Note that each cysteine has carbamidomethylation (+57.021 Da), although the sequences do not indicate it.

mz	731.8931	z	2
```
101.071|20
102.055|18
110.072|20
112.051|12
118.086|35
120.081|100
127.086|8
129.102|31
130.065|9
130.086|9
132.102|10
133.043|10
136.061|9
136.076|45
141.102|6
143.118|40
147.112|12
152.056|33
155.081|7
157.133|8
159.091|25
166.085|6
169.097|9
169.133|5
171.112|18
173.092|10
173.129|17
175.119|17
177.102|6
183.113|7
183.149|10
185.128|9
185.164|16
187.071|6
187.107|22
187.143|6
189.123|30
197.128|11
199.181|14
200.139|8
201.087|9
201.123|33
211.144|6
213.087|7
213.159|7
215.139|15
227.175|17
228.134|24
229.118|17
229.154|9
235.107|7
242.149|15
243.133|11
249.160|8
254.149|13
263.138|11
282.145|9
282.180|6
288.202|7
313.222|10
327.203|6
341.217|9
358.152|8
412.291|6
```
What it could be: {"GIGIVTFEQSIEAV": 0.35}
Observed mass: 1461.772 Da
Ions assigned: 120.081 Imm-F, 143.118 a2, 118.086 y1, 189.123 y2, 228.134 b3, 101.071 Imm-Q, 171.112 b2, 102.055 Imm-E, 313.222 a4, 341.217 b4, 200.139 a3

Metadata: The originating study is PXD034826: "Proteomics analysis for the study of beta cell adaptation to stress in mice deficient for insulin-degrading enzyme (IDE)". Organism(s): Mus musculus. The sample: strain: NOD; material: pancreatic islets. The peptides come from proteins digested with trypsin. The experiment used timsTOF as its mass spectrometer. Fragment peaks have been charge-reduced to 1+ wherever their charge could be determined.